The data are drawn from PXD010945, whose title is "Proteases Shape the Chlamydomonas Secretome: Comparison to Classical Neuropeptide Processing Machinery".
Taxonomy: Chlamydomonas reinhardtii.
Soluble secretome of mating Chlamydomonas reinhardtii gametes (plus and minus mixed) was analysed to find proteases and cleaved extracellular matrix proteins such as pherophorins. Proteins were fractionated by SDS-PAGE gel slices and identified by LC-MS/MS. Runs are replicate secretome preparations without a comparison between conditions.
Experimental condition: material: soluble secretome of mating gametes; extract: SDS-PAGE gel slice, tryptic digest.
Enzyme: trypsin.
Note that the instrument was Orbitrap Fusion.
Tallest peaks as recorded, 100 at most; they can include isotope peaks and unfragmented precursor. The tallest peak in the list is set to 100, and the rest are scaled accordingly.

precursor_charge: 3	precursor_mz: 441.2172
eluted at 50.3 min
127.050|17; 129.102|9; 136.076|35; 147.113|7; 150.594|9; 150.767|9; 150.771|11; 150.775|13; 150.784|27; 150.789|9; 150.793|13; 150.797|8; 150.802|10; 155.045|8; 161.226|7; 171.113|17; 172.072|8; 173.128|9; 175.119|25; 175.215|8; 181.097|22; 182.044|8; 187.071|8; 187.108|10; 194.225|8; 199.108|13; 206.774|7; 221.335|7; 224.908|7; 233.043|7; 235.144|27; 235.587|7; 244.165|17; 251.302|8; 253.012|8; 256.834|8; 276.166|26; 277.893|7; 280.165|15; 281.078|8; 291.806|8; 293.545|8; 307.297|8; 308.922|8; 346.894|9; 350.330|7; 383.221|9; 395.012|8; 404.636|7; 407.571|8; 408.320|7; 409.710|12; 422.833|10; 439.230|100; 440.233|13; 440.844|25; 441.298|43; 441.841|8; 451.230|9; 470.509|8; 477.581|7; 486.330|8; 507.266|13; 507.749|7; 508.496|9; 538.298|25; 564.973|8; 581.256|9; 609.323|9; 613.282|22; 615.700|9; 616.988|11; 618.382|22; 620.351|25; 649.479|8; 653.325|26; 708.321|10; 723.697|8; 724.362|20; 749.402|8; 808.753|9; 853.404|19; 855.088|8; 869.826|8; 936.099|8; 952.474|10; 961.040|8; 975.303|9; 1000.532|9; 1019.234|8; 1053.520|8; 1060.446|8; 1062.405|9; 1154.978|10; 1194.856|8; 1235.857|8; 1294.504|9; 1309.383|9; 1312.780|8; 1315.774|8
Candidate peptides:
1) GNPTVEADVYTR (99%)
Modified residues: none | Measured neutral mass: 1320.630 Da | Stretches of unproven order: G1-N2
Peak assignments:
mz,ion
439.230,y3
136.076,imm. Y
653.325,y5
276.166,y2
175.119,y1
538.298,y4
613.282,int. PTVEAD
724.362,y6
853.404,y7
440.233,y3 isotope
952.474,y8
581.256,b6-NH3
451.230,b5-H2O
155.045,b2-NH3
1053.520,y9
172.072,b2